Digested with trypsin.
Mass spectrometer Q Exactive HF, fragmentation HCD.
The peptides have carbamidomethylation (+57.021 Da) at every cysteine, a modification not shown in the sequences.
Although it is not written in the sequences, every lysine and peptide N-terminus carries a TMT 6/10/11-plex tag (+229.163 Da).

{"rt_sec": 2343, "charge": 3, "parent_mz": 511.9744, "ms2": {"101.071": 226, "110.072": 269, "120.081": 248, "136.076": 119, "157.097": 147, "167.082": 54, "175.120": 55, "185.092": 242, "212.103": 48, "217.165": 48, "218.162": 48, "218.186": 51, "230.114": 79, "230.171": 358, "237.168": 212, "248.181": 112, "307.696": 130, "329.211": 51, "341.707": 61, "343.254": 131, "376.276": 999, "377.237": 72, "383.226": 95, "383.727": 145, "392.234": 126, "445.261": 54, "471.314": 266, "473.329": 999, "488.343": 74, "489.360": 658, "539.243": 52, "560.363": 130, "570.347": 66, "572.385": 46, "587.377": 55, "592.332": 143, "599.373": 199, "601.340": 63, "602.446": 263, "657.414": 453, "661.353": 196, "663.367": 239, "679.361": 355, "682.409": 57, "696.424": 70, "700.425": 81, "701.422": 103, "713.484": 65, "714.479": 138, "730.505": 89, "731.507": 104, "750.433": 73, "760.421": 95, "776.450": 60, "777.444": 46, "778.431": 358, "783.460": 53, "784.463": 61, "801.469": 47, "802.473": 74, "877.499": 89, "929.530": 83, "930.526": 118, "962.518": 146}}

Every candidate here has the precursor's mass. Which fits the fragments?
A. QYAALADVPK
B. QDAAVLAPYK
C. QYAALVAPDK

Best fit: A
In terms of matched b and y ions, the counts are 7 for A, 1 for B and 4 for C.

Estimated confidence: confident
Peak annotations: 101.071 -> Imm-Q; 136.076 -> Imm-Y; 230.171 -> whole tag; 237.168 -> y2++; 376.276 -> y1+; 473.329 -> y2+; 592.332 -> b3+; 663.367 -> b4+; 776.450 -> b5+; 962.518 -> b7+
Looks chimeric with: LQQTTQLIK/3 at m/z 510.99, with 471.314 -> b2+; 489.360 -> y2+; 599.373 -> b3+; 602.446 -> y3+; 700.425 -> b4+; 730.505 -> y4+; 801.469 -> b5+; 929.530 -> b6+